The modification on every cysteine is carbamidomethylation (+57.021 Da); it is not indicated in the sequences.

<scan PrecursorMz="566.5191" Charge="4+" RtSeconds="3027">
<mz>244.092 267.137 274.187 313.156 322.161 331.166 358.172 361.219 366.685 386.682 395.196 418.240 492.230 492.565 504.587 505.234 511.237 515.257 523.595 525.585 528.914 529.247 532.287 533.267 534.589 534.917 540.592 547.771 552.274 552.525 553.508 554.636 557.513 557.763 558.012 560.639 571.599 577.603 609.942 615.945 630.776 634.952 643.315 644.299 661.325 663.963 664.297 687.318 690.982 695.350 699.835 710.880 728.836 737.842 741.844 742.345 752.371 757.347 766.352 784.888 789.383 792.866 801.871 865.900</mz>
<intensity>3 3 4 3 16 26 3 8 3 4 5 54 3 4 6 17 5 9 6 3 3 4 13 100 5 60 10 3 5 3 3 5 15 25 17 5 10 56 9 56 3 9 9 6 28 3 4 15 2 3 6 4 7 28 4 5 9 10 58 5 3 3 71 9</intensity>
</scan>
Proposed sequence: M(+15.99)TSHPVHQYYLTGAQDGSVR (99%)
Molecular formula: C97H147N29O32S
Calculated mass: 2262.0488 Da
Error: -0.6 ppm
Bonds covered: 10 of 19
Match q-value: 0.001
From protein: DmX-like protein 2 (Dmxl2, Q8BPN8)
Assigned peaks: 274.187 (y2 +VR); 361.219 (y3 +S); 418.240 (y4 +G); 533.267 (y5 +D); 267.137 (y5 2+); 661.325 (y6 +Q); 331.166 (y6 2+); 366.685 (y7 2+ +A); 789.383 (y8 +G); 395.196 (y8 2+); 643.315 (y17 3+); 630.776 (b10 2+); 687.318 (b11 2+ +L); 737.842 (b12 2+ +T); 492.230 (b12 3+); 766.352 (b13 2+ +G); 511.237 (b13 3+); 801.871 (b14 2+ +A); 534.917 (b14 3+); 865.900 (b15 2+ +Q); 577.603 (b15 3+); 615.945 (b16 3+ +D); 634.952 (b17 3+ +G); 663.963 (b18 3+ +S); 515.257 (y5-H2O); 644.299 (y6-NH3); 322.161 (y6-H2O 2+); 358.172 (y7-NH3 2+); 386.682 (y8-NH3 2+); 728.836 (b12-H2O 2+); 757.347 (b13-H2O 2+); 792.866 (b14-H2O 2+); 244.092 (int(QD)); 492.565 (b12 3+ isotope); 664.297 (b18 3+ isotope)

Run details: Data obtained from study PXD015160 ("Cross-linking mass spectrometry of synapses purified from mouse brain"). This sample is of Mus musculus origin. Recorded for this sample: material: hippocampal synaptosomes; treatment: DSSO cross-linking. The peptides come from proteins digested with trypsin. Acquired on LTQ Orbitrap with CID.